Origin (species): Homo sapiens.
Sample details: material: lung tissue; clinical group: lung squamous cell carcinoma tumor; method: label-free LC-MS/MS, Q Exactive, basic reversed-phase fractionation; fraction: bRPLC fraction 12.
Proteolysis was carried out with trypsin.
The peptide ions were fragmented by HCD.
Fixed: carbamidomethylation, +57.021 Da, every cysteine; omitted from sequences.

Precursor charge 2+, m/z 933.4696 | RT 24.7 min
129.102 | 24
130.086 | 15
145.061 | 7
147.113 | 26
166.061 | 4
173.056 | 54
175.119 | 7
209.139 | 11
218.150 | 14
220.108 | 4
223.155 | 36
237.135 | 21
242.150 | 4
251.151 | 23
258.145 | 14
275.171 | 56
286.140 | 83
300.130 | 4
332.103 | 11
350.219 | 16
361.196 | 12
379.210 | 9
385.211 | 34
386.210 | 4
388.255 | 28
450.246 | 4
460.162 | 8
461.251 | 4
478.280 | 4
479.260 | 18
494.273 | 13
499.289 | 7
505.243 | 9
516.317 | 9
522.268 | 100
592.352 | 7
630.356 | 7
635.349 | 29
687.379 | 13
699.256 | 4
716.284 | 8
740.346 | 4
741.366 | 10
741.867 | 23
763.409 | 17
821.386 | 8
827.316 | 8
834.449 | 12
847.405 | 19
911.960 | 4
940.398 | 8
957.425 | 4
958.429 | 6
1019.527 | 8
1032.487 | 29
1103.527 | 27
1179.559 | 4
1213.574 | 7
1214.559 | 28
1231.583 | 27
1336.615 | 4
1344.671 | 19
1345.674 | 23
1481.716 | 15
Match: [Carbamyl]-EIVHLQAGQCGNQIGAK
P(correct): 0.50
Runners-up: [Carbamyl]-EIVHIQAGQCGNQIGAK [0.50]
Leucine and isoleucine cannot be told apart here.
Neutral mass: 1864.925 Da
Interpreted peaks for the first candidate: 129.102 is y1-H2O, 130.086 is y1-NH3, 145.061 is a1, 147.113 is y1, 173.056 is b1, 209.139 is internal VH-CO, 218.150 is y2, 223.155 is internal HL-CO, 237.135 is internal VH, 242.150 is internal LQ, 251.151 is internal HL, 258.145 is a2, 275.171 is y3, 286.140 is b2, 300.130 is internal GNQ, 332.103 is internal CGN, 350.219 is internal IVH, 379.210 is internal HLQ, 385.211 is b3, 388.255 is y4, 450.246 is internal HLQA, 460.162 is internal QCGN, 478.280 is internal VHLQ, 494.273 is a4, 499.289 is y5-NH3, 516.317 is y5, 522.268 is b4, 630.356 is y6, 635.349 is b5, 687.379 is y7, 741.366 is y14++, 763.409 is b6, 834.449 is b7, 847.405 is y8, 1019.527 is b9, 1032.487 is y10, 1103.527 is y11, 1179.559 is b10, 1214.559 is y12-NH3, 1231.583 is y12, 1344.671 is y13, 1345.674 is y13 13C, 1481.716 is y14